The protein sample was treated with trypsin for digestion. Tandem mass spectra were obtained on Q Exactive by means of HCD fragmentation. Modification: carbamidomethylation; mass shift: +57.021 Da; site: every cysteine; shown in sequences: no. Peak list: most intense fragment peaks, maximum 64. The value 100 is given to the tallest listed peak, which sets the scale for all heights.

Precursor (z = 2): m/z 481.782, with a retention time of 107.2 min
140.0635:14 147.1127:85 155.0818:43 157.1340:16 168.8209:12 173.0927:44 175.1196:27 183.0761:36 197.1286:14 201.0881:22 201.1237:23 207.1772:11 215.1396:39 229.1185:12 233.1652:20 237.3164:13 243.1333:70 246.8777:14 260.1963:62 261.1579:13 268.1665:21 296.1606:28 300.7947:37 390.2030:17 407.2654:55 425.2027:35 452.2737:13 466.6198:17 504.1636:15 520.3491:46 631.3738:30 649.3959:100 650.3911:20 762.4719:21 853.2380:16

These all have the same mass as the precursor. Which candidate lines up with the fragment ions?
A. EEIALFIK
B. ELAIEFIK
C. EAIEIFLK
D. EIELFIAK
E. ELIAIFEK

Option C. A count of matched b and y ions gives 4 for A, 5 for B, 7 for C, 2 for D and 2 for E.

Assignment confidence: near certain
Peak assignments:
mz,ion
147.1127,y1
260.1963,y2
407.2654,y3
520.3491,y4
649.3959,y5
762.4719,y6
201.0881,b2
631.3738,y5-H2O
183.0761,b2-H2O
296.1606,b3-H2O
425.2027,b4-H2O
173.0927,a2
215.1396,internal IE-CO
233.1652,internal IF-CO
243.1333,internal IE
261.1579,internal IF
390.2030,internal EIF